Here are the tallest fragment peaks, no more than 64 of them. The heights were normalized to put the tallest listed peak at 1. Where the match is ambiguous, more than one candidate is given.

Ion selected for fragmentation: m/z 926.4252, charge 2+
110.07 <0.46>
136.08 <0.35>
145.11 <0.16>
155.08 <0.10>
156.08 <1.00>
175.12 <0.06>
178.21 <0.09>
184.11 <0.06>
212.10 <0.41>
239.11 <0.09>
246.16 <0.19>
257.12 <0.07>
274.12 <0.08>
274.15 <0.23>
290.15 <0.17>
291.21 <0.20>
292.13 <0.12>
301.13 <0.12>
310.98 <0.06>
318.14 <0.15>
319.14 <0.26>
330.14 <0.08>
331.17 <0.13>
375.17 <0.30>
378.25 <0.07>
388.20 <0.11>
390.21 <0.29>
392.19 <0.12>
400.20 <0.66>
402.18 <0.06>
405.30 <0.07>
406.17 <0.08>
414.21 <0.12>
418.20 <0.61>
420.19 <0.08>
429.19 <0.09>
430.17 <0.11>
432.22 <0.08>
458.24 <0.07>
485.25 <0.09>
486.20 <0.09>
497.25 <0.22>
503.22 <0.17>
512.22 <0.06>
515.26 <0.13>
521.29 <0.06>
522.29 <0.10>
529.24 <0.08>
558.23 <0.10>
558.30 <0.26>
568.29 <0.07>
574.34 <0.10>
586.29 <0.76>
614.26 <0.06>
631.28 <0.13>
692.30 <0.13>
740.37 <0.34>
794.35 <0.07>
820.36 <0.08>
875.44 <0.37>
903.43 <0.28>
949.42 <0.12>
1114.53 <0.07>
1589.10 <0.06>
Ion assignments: 156.08 y1 +H, 319.14 y2 +Y, 949.42 y7, 274.15 b1 +[iTRAQ4plex]-E, 331.17 b2 +G, 418.20 b3 +S, 515.26 b4 +P, 586.29 b5 +A, 740.37 b7 +PG, 903.43 b8 +Y, 1114.53 b10 +PN, 301.13 y2-H2O, 429.19 y3-H2O, 430.17 y3-NH3, 558.23 y4-NH3, 400.20 b3-H2O, 497.25 b4-H2O, 568.29 b5-H2O, 246.16 a1, 390.21 a3, 558.30 a5, 875.44 a8, 155.08 internal-PG, 184.11 internal-PN-CO, 212.10 internal-PN, 257.12 internal-QQ, 292.13 internal-YQ, 318.14 internal-PGY, 375.17 internal-YPN, 406.17 internal-NYQ, 420.19 internal-YQQ, 503.22 internal-PNYQ, 529.24 internal-PGYPN, 631.28 internal-PNYQQ, 692.30 internal-PGYPNY, 794.35 internal-PNYQQY, 110.07 imm(H), 136.08 imm(Y), 145.11 cleaved tag
Suggested sequence: [iTRAQ4plex]-EGSPAPGYPNYQQYH (99%)
PTMs: an iTRAQ 4-plex tag on the N-terminus
Protein's organism: Mus musculus
Measured neutral mass: 1850.836 Da
Residues whose order the peaks leave open: P6-G7, P9-N10, Y11-Q13

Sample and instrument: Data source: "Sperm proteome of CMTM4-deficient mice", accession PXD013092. Sample: Mus musculus. The peptides come from proteins digested with trypsin. Run on Q Exactive.